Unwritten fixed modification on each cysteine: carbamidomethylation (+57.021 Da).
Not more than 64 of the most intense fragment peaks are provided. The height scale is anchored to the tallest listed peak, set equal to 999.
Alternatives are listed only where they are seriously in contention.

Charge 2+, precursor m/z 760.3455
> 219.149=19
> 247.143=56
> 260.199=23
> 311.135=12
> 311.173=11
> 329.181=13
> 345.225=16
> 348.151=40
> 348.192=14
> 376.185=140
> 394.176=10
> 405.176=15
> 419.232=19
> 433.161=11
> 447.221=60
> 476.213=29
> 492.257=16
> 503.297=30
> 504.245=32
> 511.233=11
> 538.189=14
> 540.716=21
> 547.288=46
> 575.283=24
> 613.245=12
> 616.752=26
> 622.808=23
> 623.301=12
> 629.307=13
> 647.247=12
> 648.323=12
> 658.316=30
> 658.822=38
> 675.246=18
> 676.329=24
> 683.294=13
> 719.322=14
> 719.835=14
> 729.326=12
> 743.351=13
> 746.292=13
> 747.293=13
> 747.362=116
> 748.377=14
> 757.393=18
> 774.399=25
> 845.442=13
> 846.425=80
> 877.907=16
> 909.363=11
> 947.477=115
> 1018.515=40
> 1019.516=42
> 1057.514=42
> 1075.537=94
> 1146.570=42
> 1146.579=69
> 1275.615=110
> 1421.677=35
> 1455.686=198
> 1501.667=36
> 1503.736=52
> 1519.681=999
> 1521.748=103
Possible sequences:
1. GM(+15.99)AFDHAYTSYLK	0.90
PTMs: oxidation on M2 | Monoisotopic mass: 1518.6813 Da | Source protein: 2,3-bisphosphoglycerate-dependent phosphoglycerate mutase (gpmA, B2UQ72) | Species: Akkermansia muciniphila
Matched peaks:
1519.681,parent+
658.822,y11++ 13C
658.316,y11++
774.399,y6+
260.199,y2+
622.808,y10++
675.246,b6+
538.189,b5+
746.292,b7+
845.442,y7+
909.363,b8+

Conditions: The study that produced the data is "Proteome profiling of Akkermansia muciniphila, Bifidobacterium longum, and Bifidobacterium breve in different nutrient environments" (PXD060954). Organism(s): Akkermansia muciniphila ATCC BAA-835. Experimental condition: strain: ATCC BAA-835; treatment: monoculture; medium: BHI base medium; material: cell pellet; time: 24 h. Proteins were cut into peptides with trypsin. Analysis was carried out on timsTOF Pro.